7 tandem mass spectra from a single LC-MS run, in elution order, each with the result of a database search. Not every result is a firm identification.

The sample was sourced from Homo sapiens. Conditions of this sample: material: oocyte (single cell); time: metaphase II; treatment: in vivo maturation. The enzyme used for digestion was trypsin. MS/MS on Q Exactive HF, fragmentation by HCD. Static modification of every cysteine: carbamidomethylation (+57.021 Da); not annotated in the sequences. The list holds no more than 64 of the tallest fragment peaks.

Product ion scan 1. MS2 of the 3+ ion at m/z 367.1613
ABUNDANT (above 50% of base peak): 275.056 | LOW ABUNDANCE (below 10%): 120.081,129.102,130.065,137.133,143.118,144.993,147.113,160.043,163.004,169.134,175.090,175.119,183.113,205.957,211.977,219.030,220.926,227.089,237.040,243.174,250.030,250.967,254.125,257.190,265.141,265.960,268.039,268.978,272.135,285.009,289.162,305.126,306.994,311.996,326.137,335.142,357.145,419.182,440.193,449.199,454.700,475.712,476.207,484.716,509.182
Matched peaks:
ion	m/z
y1 +R	175.119
y2 +N	289.162
y7 2+	449.199
y8 2+ +A	484.716
y2-NH3	272.135
y7-H2O 2+	440.193
y8-H2O 2+	475.712
y8-NH3 2+	476.207
a2	175.090
Match: MAVEGVWNR + a calcium ion in place of two protons (+37.947 Da) (site open)
Confidence in the match: uncertain
Could also be: none close

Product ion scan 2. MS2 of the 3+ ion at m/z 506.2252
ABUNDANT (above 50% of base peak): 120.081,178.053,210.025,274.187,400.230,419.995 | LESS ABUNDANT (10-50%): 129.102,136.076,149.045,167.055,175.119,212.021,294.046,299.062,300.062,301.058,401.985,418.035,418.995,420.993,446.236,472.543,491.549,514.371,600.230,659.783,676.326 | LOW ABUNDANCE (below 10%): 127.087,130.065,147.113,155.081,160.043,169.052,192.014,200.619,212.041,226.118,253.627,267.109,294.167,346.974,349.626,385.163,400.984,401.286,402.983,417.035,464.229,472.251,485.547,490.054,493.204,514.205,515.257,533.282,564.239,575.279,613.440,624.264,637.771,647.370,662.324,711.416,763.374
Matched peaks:
ion	m/z
y1 +R	175.119
y2 +V	274.187
y4 +GD	446.236
y5 +E	575.279
y6 +T	676.326
y11 2+	624.264
y12 2+ +A	659.783
y13 3+ +P	472.543
Imm-F	120.081
Match: TPAFAESVTEGDVR + a calcium ion in place of two protons (+37.947 Da) (site open)
Confidence in the match: probable
Could also be: none close

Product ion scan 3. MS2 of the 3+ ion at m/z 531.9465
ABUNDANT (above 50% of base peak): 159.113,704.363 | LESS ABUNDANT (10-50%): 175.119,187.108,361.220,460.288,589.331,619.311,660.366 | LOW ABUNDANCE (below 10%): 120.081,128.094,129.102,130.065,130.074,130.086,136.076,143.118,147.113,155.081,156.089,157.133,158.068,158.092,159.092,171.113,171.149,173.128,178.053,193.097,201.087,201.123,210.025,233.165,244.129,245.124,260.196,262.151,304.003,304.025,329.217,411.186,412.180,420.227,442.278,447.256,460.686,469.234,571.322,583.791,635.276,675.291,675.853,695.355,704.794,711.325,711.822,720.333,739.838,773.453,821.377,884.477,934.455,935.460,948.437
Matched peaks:
ion	m/z
y1 +R	175.119
y2 +S	262.151
y3 +V	361.220
y4 +V	460.288
y5 +E	589.331
y6 +A	660.366
y7 +L	773.453
y10 2+ +NQE[+21.9819]	583.791
y11 2+ +A	619.311
y12 2+ +L	675.853
y13 2+ +G	704.363
b2 +SV	187.108
b3 +G	244.129
b8	821.377
b9 +L	934.455
y1-NH3	158.092
y2-NH3	245.124
y4-H2O	442.278
y5-H2O	571.322
y13-H2O 2+	695.355
a2	159.113
internal-GL-CO	143.118
internal-GL	171.113
internal-AE	201.087
b9 M+1	935.460
Match: SVGLANQELAEVVSR with a sodium ion in place of a proton (+21.982 Da) (unlocalised)
Confidence in the match: probable
Could also be: none close

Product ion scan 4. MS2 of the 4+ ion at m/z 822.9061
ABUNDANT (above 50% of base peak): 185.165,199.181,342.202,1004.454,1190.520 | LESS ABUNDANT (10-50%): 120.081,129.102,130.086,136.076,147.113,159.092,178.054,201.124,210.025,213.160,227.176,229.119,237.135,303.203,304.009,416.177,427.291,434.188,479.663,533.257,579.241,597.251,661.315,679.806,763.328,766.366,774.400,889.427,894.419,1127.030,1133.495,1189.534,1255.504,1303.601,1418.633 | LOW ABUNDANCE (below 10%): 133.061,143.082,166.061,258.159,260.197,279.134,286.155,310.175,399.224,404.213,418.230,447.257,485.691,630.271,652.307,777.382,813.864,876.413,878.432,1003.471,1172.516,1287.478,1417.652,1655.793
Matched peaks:
ion	m/z
y1 +K	147.113
y3 +GV	303.203
y4 +D	418.230
y5 +D	533.257
y6 +Q	661.315
y7 +L	774.400
y8 +D	889.427
y9 +N	1003.471
y11 +GE	1189.534
y13 +DL	1417.652
b13	1418.633
y1-H2O	129.102
y1-NH3	130.086
y11-NH3	1172.516
Match: CGELANALSHNHNVKILDLGENDLQDDGVK
Confidence in the match: probable
Could also be: none close
Modified residues: only the fixed ones
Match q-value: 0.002

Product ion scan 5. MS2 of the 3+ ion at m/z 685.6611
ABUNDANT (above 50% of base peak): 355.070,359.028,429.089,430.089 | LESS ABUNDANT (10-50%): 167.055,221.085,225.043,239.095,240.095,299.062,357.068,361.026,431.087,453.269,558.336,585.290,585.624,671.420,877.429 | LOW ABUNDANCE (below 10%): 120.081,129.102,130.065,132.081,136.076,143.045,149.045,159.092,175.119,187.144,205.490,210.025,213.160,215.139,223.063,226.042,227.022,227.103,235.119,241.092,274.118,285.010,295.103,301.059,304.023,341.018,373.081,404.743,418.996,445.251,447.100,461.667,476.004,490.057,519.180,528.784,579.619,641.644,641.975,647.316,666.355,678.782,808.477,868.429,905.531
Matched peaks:
ion	m/z
y1 +R	175.119
y4 +AQA	445.251
y5 +L	558.336
y6 +I	671.420
y7 +H	808.477
y7 2+	404.743
y8 +P	905.531
y8 2+	453.269
y15 2+	877.429
y15 3+	585.290
y16 3+ +W	647.316
y15-H2O 2+	868.429
a2	274.118
Imm-W	159.092
y15 3+ M+1	585.624
Match: DWPELQDDIPHILAQAR plus a calcium ion in place of two protons (+37.947 Da), site not determined
Confidence in the match: uncertain
Could also be: none close

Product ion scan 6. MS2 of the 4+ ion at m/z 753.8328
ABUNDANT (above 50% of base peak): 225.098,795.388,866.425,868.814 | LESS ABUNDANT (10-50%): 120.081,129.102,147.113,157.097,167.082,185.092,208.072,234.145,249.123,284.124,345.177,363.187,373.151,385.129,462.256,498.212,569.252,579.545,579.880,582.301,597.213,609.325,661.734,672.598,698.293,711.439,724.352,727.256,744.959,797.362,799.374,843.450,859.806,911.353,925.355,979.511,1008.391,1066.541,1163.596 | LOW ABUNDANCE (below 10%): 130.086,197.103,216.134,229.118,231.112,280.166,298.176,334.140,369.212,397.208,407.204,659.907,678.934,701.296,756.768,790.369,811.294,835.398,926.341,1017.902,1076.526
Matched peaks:
ion	m/z
y1 +K	147.113
y2 +S	234.145
y3 +E	363.187
y4 +V	462.256
y5 +F	609.325
y6 +D	724.352
y7 +A	795.388
y8 +A	866.425
y9 +L	979.511
y10 +S	1066.541
y11 +P	1163.596
y11 2+	582.301
b2 +SH	225.098
b3 +C	385.129
b4 +I	498.212
b5 +A	569.252
b6 +E	698.293
b7 +V	797.362
b10 2+ +E[+37.9559]ND	597.213
b11 2+ +E	661.734
b12 2+ +M	727.256
b15 2+ +PAD	868.814
b16 2+ +L	925.355
y1-H2O	129.102
y1-NH3	130.086
y2-H2O	216.134
y3-H2O	345.177
b15-H2O 2+	859.806
b18-H2O 2+	1008.391
a2	197.103
internal-PS-CO	157.097
internal-PS-H2O	167.082
internal-PS	185.092
internal-EV	229.118
internal-LPS-H2O	280.166
internal-PAD	284.124
internal-LPS	298.176
internal-ADF	334.140
internal-PSLA	369.212
internal-PADL	397.208
Imm-F	120.081
Match: SHCIAEVENDEMPADLPSLAADFVESK and a potassium ion in place of a proton (+37.956 Da), position not fixed by the fragments
Confidence in the match: probable
Could also be: none close

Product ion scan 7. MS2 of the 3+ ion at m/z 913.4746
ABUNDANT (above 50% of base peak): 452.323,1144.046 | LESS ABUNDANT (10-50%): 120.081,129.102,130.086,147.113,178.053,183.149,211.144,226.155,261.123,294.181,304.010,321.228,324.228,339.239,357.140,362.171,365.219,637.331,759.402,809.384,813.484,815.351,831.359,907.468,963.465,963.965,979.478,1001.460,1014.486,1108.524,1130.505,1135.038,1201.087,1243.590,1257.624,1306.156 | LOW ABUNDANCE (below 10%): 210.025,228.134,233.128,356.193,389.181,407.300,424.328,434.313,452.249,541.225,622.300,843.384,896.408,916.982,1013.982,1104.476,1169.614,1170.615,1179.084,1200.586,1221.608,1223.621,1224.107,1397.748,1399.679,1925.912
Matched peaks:
ion	m/z
y1 +K	147.113
y2 +F	294.181
y3 +A	365.219
y4 +S	452.249
y6 +NA	637.331
y8 +GD[+21.9819]	831.359
y10 +AV	1001.460
y11 +E	1130.505
y12 +I	1243.590
y12 2+	622.300
y14 +GV	1399.679
y20	1925.912
y20 2+	963.465
y21 2+ +T	1013.982
y23 2+ +PY	1144.046
y24 2+ +L	1200.586
b2 +KP	226.155
b3 +L	339.239
b4 +L	452.323
b7 +PYT	813.484
b11	1169.614
y1-H2O	129.102
y1-NH3	130.086
y23-H2O 2+	1135.038
b3-H2O	321.228
b4-H2O	434.313
b24-NH3 2+	1179.084
a4	424.328
prec-H2O 3+	907.468
internal-PL-CO	183.149
internal-PL	211.144
internal-VAG	228.134
internal-PY-CO	233.128
internal-PY	261.123
internal-PLL	324.228
internal-PGSD	357.140
internal-PYT	362.171
Imm-F	120.081
y20 2+ M+1	963.965
y21 2+ M+1	1014.486
b11 M+1	1170.615
y24 2+ M+1	1201.087
Match: KPLLPYTPGSDVAGVIEAVGDNASAFK with a sodium ion in place of a proton (+21.982 Da) (unlocalised)
Confidence in the match: probable
Could also be: none close